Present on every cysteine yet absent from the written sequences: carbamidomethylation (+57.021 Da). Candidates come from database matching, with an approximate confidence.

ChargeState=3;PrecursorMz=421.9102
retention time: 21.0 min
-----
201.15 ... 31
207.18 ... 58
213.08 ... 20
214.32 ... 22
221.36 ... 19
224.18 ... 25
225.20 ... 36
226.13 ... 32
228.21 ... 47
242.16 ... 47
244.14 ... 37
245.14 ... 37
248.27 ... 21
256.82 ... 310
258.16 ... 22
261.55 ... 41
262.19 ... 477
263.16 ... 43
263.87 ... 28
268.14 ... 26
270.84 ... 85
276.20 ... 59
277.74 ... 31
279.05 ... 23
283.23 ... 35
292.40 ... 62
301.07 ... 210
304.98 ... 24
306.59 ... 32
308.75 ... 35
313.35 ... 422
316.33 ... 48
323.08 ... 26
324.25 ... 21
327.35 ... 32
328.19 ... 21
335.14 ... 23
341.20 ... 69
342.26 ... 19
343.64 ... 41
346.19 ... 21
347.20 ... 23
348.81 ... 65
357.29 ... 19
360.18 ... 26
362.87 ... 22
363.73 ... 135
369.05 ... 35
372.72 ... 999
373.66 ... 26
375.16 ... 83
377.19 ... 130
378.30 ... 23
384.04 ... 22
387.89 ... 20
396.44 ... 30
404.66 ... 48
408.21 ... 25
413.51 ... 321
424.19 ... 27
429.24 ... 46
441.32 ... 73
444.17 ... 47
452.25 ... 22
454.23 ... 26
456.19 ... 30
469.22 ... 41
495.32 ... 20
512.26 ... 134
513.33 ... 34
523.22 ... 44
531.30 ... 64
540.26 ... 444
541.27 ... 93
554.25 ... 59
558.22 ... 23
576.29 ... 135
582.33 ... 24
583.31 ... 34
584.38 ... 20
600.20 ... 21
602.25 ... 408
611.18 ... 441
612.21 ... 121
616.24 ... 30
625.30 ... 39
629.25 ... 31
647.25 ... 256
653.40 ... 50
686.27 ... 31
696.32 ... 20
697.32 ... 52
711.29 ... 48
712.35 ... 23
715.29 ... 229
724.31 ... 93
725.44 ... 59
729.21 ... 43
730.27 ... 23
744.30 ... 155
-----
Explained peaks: {"y2 +SR": 262.19, "y3 +D": 377.19, "y4 +Y": 540.26, "y5 +A": 611.18, "y6 +I": 724.31, "b4": 441.32, "b6 +VI": 653.40, "b5++ or y4++": 270.84, "y3 iso1": 378.30, "y4 iso1": 541.27, "y5 iso1": 612.21}
Peptide matches:
1. KRGVVIAYDSR (firm)
Formula: C55H94N18O16; Calculated mass: 1262.7095 Da; Mass error: -0.6 ppm; Bonds covered: 6 of 10; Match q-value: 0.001; Taxon: Bacillus subtilis; Residues the ladder does not order: K1-V4, S10-R11

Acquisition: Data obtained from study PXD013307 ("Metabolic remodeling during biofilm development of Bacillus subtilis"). The sample is from Bacillus subtilis subsp. subtilis NCIB 3610 = ATCC 6051 = DSM 10. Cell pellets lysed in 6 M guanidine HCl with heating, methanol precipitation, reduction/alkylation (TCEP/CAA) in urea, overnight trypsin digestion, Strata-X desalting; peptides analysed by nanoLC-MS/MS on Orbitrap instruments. The sample: strain: NCIB 3610; material: pellicle biofilm cells; time: 32 h. Enzyme: trypsin. Acquired with HCD fragmentation. Fragment m/z values are accurate only to about 0.5.